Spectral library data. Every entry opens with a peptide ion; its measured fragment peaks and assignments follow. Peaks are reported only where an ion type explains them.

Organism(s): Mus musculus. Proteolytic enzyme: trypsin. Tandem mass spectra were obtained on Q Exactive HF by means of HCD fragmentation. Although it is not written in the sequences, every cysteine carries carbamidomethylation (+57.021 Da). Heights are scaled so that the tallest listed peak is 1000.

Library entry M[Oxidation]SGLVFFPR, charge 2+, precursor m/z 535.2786
<pre>
86.097 1000 = Imm-L/I
120.081 599 = Imm-F
175.119 274 = y1
235.075 274 = b2
272.172 230 = y2
402.212 382 = y3-17
566.306 501 = y4
665.379 405 = y5
835.479 216 = y7
</pre>
Confidence in the match: 99%